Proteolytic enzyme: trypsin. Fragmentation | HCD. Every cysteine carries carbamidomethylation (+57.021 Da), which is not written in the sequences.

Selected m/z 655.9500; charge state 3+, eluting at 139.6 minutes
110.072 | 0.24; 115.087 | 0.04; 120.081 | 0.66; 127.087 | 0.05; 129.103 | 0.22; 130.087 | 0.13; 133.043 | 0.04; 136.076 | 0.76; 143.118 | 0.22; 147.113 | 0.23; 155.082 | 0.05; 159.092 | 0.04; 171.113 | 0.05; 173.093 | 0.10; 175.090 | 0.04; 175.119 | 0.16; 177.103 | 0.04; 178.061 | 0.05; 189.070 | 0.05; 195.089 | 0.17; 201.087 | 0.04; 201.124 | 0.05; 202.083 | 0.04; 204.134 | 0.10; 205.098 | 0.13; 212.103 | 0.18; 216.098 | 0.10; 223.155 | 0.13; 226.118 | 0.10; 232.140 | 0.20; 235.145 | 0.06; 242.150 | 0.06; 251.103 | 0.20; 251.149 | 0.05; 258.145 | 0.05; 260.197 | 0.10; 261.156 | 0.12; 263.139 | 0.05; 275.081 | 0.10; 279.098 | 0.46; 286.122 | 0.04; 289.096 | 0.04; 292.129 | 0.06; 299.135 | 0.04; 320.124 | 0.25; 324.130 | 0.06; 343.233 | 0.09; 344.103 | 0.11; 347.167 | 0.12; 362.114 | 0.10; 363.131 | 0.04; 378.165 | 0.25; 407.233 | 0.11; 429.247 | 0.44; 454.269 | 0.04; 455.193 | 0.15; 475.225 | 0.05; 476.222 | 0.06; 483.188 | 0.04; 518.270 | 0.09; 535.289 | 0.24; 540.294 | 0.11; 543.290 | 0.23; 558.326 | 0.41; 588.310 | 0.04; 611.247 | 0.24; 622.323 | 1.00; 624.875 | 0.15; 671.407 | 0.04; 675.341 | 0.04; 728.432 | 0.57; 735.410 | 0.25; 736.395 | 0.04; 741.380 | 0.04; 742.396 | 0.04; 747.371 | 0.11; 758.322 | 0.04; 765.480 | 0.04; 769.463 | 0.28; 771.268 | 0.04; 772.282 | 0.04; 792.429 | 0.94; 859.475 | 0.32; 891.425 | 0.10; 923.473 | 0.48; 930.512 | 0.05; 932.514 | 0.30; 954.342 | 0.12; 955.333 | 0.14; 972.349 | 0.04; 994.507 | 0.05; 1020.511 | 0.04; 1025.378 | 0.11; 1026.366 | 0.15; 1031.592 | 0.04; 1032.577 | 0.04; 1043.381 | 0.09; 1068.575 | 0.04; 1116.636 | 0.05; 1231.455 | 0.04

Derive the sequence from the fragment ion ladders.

In neutral form, the 3+ precursor at m/z 655.9500 has a mass of 1964.828 Da.

y ions read from the C-terminal end; the starting point is water plus a proton (19.018):
y1 147.113: +128.095 = K
y2 260.197: +113.084 = L/I
y3 407.233: +147.036 = M(+15.99)
y4 535.289: +128.056 = Q
y5 622.323: +87.034 = S
y6 735.410: +113.087 = L/I
y7 792.429: +57.019 = G
y8 923.473: +131.044 = M
y9 994.507: +71.034 = A
Intact peptide (MH+) less the final y ion: 971.33 = unidentified residues

b series, N-terminal residue first, counted from a proton (1.007):
b2 205.098: +204.091 = possibly F + G
b3 320.124: +115.026 = D
b4 483.188: +163.064 = Y
b5 611.247: +128.059 = Q
b6 771.268: +160.021 = C(+57.02)
b8 972.349: +201.081 = possibly N + S
b9 1043.381: +71.032 = A
b11 1231.455: +188.074 = possibly G + M, or S + T

That gives <gap 204.091>DYQC<gap 201.081>AMGLSQM(ox)LK; these steps do not settle the rest. L stands for leucine or isoleucine, which have the same mass.

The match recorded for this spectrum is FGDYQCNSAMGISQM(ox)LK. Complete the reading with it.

FG weighs 204.090, for the gap of 204.091.
NS weighs 201.075, for the gap of 201.081.
Peptide mass: 1964.843 Da (calculated).

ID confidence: 90%
Peak assignments:
immonium F: 120.081
y1-H2O: 129.103
y1-NH3: 130.087
immonium C(cam): 133.043
immonium Y: 136.076
internal GI-CO: 143.118
y1: 147.113
internal GI: 171.113
a2: 177.103
internal MG: 189.070
internal IS: 201.124
internal NS: 202.083
b2: 205.098
internal SQ: 216.098
internal DY-CO: 251.103
internal GIS: 258.145
y2: 260.197
internal CN: 275.081
internal DY: 279.098
internal QC: 289.096
a3: 292.129
b3: 320.124
y3-CH4SO: 343.233
internal CNS-H2O: 344.103
internal CNS: 362.114
internal SQM(ox): 363.131
y3: 407.233
a4: 455.193
b4: 483.188
y4-NH3: 518.270
y4: 535.289
y5-CH4SO: 558.326
b5: 611.247
y5: 622.323
y6-CH4SO: 671.407
y7-CH4SO: 728.432
y6: 735.410
b6: 771.268
y7: 792.429
y8-CH4SO: 859.475
y8: 923.473
y9-CH4SO: 930.512
b8-H2O: 954.342
b8-NH3: 955.333
b8: 972.349
y9: 994.507
b9-H2O: 1025.378
b9-NH3: 1026.366
b9: 1043.381
b11: 1231.455